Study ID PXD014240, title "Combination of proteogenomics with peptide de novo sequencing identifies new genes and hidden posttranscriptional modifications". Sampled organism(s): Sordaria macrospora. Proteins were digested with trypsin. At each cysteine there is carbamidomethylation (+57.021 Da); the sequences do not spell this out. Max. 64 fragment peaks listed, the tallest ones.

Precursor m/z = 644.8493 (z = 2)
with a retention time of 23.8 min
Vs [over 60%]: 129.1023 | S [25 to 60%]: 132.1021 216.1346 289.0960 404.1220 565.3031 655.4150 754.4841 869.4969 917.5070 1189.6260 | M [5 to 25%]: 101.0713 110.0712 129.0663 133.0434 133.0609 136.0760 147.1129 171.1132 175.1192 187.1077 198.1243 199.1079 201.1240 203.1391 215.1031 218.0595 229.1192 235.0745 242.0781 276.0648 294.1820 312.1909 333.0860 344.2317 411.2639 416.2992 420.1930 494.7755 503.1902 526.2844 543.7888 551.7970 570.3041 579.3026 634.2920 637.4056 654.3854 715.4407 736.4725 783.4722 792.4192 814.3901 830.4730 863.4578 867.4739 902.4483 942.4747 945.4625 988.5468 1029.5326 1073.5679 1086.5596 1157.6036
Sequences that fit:
1. SKKPTIVDCGAL 99%
Molecular formula: C55H97N15O18S
Monoisotopic mass: 1287.6857 Da
Share of listed intensity explained: 51%
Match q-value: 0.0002
Fragment matches:
b8: 869.4969
b2: 216.1346
internal-CGA: 289.0960
y1: 132.1021
b7: 754.4841
internal-DCGA: 404.1220
b6: 655.4150
y2: 203.1391
b11^2: 579.3026
b10: 1086.5596
y10: 1073.5679
y9: 945.4625
internal-DCG: 333.0860
internal-PTIVD: 526.2844
b9: 1029.5326
b11: 1157.6036
y4: 420.1930
b10^2: 543.7888
immonium C(cam): 133.0434
b3: 344.2317
internal-PTI: 312.1909
internal-PTIV: 411.2639
b2-NH3: 199.1079
b2-H2O: 198.1243
internal-PTI-H2O: 294.1820
b6-H2O: 637.4056
b7-H2O: 736.4725
y6: 634.2920
b11-H2O^2: 570.3041